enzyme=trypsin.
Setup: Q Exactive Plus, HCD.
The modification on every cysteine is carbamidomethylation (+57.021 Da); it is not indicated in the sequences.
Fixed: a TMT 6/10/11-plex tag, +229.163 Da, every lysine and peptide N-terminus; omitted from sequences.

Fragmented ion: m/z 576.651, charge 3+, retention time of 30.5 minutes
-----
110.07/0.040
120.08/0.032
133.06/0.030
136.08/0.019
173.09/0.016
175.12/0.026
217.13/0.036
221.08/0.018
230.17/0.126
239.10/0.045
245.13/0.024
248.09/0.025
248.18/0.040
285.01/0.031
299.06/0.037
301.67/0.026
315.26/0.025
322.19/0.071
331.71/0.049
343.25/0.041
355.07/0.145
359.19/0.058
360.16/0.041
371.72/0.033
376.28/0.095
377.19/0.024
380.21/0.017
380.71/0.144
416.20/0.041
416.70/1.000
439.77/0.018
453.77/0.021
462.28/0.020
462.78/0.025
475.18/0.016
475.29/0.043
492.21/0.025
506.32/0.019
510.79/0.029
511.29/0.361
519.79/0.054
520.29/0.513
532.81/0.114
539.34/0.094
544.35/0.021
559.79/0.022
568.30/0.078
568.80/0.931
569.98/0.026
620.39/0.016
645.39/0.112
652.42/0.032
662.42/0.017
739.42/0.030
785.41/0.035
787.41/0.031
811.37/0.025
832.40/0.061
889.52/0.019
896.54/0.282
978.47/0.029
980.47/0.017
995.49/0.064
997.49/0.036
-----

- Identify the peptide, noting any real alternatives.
  SERDDPFLYK
Certainty: confident, 99%

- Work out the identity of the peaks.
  {"120.08": "immonium F", "136.08": "immonium Y", "230.17": "intact tag", "301.67": "b3++", "359.19": "b4++", "360.16": "internal-DPF", "376.28": "y1", "416.70": "b5++", "475.18": "internal-DDPF", "539.34": "y2", "652.42": "y3", "832.40": "b5", "896.54": "y5"}

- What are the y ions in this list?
  y1, y2, y3 and y5.